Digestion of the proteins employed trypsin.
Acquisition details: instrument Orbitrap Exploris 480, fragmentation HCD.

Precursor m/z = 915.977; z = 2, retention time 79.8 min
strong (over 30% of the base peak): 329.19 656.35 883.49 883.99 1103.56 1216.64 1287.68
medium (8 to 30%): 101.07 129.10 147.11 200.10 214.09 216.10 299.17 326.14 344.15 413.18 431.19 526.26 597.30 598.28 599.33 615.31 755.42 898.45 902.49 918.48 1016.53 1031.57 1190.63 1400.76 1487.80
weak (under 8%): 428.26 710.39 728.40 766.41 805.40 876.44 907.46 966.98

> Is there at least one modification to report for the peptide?
No, none.

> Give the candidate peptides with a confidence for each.
NTQSLAISNFVGGNVPGR
How sure: very strong

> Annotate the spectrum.
mz,ion
329.19,y3+
428.26,y4+
599.33,y6+
656.35,y7+
755.42,y8+
902.49,y9+
1016.53,y10+
1103.56,y11+
1216.64,y12+
1287.68,y13+
1400.76,y14+
1487.80,y15+
216.10,b2+
344.15,b3+
431.19,b4+
615.31,b6+
728.40,b7+
326.14,b3-H2O+
413.18,b4-H2O+
526.26,b5-H2O+
597.30,b6-H2O+
598.28,b6-NH3+
710.39,b7-H2O+
907.46,parent-NH3++
101.07,imm(Q)

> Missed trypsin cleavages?
Missed sites: 0.

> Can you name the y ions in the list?
y3, y4, y6, y7, y8, y9, y10, y11, y12, y13, y14 and y15.

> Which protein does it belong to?
NTE family protein RssA (rssA_4, A0A6N2XAB3, Bacteroides intestinalis), residues 559 to 576; number of other genes with the same peptide: 5.